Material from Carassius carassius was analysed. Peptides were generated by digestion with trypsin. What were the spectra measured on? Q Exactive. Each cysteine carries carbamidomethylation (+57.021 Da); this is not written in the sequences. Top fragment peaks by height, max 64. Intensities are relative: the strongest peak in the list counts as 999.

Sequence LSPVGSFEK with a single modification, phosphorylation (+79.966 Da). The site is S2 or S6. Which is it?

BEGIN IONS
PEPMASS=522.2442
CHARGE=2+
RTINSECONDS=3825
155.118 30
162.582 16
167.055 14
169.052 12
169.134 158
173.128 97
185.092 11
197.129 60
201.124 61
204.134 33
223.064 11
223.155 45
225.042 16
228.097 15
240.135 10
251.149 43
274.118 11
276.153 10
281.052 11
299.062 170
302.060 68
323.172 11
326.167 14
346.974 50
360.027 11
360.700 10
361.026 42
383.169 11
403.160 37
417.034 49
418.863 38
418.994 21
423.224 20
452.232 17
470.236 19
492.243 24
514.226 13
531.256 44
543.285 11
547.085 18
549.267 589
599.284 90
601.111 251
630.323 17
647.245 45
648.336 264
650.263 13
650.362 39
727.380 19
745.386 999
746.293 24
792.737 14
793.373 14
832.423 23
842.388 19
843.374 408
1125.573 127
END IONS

The peptide is LSPVGS[Phospho]FEK; the site is S6. What is seen for b2 at 201.124, y5 at 647.245 and y7 at 843.374 fits S6 and does not fit S2.

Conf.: confident
Fragment annotation: {"y2": 276.153, "y3": 423.224, "y5": 647.245, "y7": 843.374, "b2": 201.124, "y4-H3PO4": 492.243, "y5-H3PO4": 549.267, "y6-H3PO4": 648.336, "y7-H3PO4": 745.386, "y8-H3PO4": 832.423, "a2": 173.128, "internal PV-CO": 169.134, "internal SP": 185.092, "internal PV": 197.129}